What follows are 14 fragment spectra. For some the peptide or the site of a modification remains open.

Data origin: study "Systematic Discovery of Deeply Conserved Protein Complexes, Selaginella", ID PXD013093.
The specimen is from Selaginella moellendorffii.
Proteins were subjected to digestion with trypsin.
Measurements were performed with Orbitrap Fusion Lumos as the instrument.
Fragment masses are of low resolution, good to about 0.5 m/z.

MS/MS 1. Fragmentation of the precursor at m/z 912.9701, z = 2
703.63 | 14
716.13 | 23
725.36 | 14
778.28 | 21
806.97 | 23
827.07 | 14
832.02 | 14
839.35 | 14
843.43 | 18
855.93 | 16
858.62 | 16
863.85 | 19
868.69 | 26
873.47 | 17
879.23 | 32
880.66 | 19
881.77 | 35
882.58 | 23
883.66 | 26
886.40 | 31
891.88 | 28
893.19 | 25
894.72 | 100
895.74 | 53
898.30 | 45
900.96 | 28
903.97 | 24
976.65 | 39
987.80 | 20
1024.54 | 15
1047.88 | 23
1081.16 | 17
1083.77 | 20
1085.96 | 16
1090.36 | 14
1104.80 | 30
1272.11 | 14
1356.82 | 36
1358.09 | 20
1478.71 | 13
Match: TAATTQFGSGWAWLSLK 90%
Peak annotations: 703.63 = b7-H2O | 827.07 = y15++ | 1047.88 = y9 | 1104.80 = y10

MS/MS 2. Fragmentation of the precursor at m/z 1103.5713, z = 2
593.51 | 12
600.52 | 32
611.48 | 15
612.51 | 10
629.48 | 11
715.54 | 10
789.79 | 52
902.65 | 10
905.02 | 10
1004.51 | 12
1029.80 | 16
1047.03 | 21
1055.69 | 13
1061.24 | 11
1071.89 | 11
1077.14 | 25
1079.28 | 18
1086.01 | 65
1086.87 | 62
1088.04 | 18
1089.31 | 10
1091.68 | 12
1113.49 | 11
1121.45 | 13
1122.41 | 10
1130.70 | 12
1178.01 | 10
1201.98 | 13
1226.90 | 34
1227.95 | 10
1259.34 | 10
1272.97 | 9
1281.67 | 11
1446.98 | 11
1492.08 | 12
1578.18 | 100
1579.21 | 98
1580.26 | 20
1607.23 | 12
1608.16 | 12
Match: NPPILLLDEATSNLDPQAER 90%
Peak annotations: 600.52 = y5 | 715.54 = y6 | 1029.80 = y9 | 1047.03 = y19++ | 1130.70 = y10 | 1178.01 = b11 | 1201.98 = y11 | 1492.08 = b14 | 1607.23 = b15 | 1608.16 = b15 isotope

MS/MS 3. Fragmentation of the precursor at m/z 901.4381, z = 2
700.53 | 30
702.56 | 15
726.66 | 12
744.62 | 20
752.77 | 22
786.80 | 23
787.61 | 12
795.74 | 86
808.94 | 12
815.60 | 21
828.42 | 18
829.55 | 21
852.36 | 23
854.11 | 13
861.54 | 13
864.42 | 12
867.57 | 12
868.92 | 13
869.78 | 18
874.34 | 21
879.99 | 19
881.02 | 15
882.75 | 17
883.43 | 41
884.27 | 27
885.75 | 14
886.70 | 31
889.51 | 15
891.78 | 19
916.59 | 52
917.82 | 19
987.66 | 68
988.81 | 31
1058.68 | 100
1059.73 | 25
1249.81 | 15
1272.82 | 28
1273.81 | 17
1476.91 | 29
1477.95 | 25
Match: VLIGM[Oxidation]DVAASEFYNEK 99%
Peak annotations: 700.53 = y5 | 726.66 = b7-H2O | 744.62 = b7 | 795.74 = y14++ | 815.60 = b8 | 829.55 = y6 | 852.36 = y15++ | 886.70 = b9 | 916.59 = y7 | 987.66 = y8 | 988.81 = y8 isotope | 1058.68 = y9 | 1059.73 = y9 isotope | 1249.81 = b12 | 1272.82 = y11 | 1273.81 = y11 isotope | 1476.91 = y13 | 1477.95 = y13 isotope

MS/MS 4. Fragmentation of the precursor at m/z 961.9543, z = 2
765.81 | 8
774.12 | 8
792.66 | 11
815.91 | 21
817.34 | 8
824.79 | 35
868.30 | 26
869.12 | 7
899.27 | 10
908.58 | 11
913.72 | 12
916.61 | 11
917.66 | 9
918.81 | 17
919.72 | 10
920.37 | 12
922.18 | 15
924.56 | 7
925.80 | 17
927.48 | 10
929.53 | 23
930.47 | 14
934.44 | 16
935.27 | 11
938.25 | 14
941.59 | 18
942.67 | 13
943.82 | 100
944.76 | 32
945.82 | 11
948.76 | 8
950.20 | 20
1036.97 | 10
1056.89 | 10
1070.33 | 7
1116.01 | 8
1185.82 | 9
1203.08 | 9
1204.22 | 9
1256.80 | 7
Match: TSSPFM[Oxidation]AELQQQQQQR 90%
Peak annotations: 824.79 = y13++ | 868.30 = y14++ | 925.80 = y7-H2O | 943.82 = y7 | 944.76 = y7 isotope | 1056.89 = y8 | 1185.82 = y9 | 1256.80 = y10

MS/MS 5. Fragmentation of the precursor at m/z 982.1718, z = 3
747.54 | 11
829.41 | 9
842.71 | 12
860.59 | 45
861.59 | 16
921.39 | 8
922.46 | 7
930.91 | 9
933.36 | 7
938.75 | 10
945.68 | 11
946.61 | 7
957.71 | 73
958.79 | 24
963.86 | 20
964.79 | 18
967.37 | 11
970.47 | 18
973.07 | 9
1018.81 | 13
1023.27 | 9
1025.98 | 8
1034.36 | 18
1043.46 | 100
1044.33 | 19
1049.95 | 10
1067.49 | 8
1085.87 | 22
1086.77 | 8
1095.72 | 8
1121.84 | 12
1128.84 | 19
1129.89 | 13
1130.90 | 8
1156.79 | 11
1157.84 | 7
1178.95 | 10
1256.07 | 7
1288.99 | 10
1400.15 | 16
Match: AFADALDGVPM[Oxidation]ALAENSGLQPIDTLTAVK 90%
Peak annotations: 747.54 = y7 | 829.41 = y16++ | 842.71 = y8-H2O or b9-H2O | 860.59 = y8 or b9 | 921.39 = y18++ | 930.91 = b19++ | 957.71 = y9 or b10 | 1034.36 = b21-H2O++ or y20-H2O++ | 1043.46 = y20++ or b21++ | 1085.87 = y10 | 1178.95 = y23++ | 1256.07 = y12 | 1400.15 = b28++

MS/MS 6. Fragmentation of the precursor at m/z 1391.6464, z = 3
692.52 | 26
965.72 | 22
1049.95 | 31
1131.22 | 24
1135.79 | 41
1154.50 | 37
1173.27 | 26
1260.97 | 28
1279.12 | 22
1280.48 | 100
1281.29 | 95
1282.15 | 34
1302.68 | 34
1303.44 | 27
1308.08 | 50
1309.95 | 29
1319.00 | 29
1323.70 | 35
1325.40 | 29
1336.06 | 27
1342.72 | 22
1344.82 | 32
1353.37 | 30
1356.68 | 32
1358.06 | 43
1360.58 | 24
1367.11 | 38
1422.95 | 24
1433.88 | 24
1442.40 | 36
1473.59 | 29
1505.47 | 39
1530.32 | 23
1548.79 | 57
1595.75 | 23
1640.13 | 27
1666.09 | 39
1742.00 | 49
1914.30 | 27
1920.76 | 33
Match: VKYLGPFSGESPSYLTGEYPGDYGWDTAGLSADPETFAK 60%
Peak annotations: 692.52 = y6 | 965.72 = y9 | 1049.95 = y20++ | 1131.22 = y21++ | 1135.79 = y11 | 1173.27 = b22++ | 1308.08 = y13 | 1422.95 = y14 | 1433.88 = b26++ | 1666.09 = y16

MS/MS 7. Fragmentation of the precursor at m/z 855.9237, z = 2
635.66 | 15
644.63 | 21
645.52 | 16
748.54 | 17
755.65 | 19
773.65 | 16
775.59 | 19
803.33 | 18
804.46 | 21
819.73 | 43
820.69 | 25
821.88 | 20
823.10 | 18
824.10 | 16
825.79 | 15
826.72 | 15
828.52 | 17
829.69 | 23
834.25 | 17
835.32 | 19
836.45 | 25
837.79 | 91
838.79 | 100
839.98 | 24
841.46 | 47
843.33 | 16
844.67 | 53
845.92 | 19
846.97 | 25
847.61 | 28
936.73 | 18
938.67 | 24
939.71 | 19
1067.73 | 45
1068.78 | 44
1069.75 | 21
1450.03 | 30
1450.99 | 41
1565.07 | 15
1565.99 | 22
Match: YRVENLYEGPLDDK 90%
Peak annotations: 644.63 = y6 or b5-H2O | 773.65 = y7 | 775.59 = b6 | 846.97 = prec-H2O++ | 936.73 = y8 | 938.67 = b7 | 939.71 = b7 isotope | 1067.73 = b8 | 1450.03 = b12

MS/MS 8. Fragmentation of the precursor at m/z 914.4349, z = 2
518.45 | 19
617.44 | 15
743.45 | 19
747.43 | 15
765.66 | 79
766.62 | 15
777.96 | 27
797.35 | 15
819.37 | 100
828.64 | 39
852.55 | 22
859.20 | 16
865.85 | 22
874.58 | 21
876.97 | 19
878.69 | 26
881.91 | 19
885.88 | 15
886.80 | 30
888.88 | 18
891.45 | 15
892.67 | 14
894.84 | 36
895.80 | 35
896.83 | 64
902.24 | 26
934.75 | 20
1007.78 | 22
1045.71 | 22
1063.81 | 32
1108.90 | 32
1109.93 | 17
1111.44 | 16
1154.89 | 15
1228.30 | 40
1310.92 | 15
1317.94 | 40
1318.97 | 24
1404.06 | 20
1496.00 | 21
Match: DGPQLYM[Oxidation]IEPSGVSYR 90%
Peak annotations: 765.66 = y7 | 766.62 = y7 isotope | 828.64 = y14++ | 894.84 = y8 | 934.75 = b8 | 1007.78 = y9 | 1045.71 = b9-H2O | 1063.81 = b9 | 1154.89 = y10 | 1317.94 = y11 | 1318.97 = y11 isotope | 1404.06 = b13

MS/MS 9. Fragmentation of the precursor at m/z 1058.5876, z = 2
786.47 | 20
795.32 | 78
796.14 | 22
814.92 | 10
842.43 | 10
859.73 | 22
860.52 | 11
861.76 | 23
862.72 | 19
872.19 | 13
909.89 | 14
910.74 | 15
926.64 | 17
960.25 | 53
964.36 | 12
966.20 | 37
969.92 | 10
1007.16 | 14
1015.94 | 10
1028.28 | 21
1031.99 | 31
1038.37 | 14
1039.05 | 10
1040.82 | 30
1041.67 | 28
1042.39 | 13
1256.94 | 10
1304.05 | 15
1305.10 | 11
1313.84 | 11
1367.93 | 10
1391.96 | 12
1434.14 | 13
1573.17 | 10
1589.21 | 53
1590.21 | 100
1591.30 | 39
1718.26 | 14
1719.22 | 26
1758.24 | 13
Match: SVLVEPTSGNTGIGLAFIAAAK 60%
Peak annotations: 795.32 = y17++ | 859.73 = y18++ | 861.76 = y9 | 1031.99 = y11 | 1304.05 = y14 | 1305.10 = y14 isotope | 1589.21 = y17 | 1718.26 = y18

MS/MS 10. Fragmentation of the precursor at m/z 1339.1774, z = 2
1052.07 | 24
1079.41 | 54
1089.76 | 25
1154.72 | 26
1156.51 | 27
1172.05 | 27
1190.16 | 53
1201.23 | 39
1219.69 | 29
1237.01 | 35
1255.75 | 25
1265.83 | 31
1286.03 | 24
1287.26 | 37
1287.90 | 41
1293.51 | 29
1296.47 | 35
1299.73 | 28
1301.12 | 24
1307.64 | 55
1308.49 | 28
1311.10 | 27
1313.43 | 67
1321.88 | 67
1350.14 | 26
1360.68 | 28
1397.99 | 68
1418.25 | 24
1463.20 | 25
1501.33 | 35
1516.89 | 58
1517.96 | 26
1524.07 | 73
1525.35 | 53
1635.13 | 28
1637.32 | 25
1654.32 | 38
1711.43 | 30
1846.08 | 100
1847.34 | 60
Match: EM[Oxidation]LMPVDPNATIIM[Oxidation]LGTGTGIAPFR 40%; EMLM[Oxidation]PVDPNATIIM[Oxidation]LGTGTGIAPFR 20%
The fragments leave the site open.
Peak annotations (top candidate): 1079.41 = y21++ | 1089.76 = y11 | 1201.23 = y23++ | 1219.69 = y12-NH3 | 1635.13 = y16 | 1846.08 = y18

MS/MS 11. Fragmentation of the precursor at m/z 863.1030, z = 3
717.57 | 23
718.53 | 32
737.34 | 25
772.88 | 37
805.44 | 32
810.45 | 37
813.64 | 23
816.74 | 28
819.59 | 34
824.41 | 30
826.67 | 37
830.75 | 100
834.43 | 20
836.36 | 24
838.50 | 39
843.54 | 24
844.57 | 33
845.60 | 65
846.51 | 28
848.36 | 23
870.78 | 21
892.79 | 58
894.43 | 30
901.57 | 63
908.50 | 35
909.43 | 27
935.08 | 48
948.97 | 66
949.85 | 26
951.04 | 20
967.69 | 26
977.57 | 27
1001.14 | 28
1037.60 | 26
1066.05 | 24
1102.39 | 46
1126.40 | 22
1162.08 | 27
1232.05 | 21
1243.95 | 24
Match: FTAVSYADLFQLASATAIEMAGGPR 90%
Peak annotations: 717.57 = y7 | 737.34 = y15++ | 810.45 = y16++ | 901.57 = y9 | 1066.05 = b20++

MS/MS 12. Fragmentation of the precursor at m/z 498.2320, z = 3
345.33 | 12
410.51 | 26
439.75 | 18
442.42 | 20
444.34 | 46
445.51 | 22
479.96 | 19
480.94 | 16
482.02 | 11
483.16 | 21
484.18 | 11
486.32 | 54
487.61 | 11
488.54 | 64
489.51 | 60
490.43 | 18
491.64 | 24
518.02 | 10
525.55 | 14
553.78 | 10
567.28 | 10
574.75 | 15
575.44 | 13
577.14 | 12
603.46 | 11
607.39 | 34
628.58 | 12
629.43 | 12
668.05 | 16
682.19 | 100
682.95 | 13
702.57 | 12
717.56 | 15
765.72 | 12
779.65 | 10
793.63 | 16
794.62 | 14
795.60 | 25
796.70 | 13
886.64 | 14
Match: ASSVGGGSPWYGPDR 99%
Peak annotations: 345.33 = b4 | 444.34 = y4 | 518.02 = y9++ | 525.55 = b11++ | 603.46 = b8 | 607.39 = y5 | 668.05 = y13++ | 793.63 = y6 | 886.64 = b10

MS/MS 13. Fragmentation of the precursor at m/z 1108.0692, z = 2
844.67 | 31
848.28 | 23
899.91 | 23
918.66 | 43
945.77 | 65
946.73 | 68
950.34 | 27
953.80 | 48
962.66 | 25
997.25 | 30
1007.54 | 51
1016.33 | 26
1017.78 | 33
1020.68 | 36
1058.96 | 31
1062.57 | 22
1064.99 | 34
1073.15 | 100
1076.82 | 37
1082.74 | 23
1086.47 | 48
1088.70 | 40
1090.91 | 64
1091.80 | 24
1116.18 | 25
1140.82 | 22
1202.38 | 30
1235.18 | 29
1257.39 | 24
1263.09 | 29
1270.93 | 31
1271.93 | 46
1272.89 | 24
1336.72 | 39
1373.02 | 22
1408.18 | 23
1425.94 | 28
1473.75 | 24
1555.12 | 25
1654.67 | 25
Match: IAYGGAQEYFGITPDLTTLGK 90%
Peak annotations: 844.67 = y8 | 945.77 = y9 | 953.80 = b9 | 1016.33 = y19++ | 1058.96 = y10 | 1082.74 = b10-H2O | 1140.82 = b11-NH3 | 1263.09 = y12 | 1270.93 = b12 | 1425.94 = y13 | 1555.12 = y14

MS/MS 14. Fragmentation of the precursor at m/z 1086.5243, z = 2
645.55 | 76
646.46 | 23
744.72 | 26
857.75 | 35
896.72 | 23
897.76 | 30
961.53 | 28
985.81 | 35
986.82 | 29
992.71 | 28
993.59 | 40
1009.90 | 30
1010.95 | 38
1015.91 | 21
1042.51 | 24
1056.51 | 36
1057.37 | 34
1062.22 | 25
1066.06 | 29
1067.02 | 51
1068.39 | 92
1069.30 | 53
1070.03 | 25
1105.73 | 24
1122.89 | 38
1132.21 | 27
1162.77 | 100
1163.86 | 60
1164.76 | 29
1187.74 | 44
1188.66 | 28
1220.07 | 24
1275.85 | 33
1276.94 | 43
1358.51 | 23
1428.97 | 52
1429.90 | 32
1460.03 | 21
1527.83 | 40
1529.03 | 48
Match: [Gln->pyro-Glu]-QDM[Oxidation]VDDEELLQLVELEVR 90%
Peak annotations: 645.55 = y5 | 646.46 = y5 isotope | 744.72 = y6 | 857.75 = y7 | 961.53 = b8 | 985.81 = y8 | 1187.74 = b10 | 1188.66 = b10 isotope | 1428.97 = b12 | 1429.90 = b12 isotope | 1527.83 = b13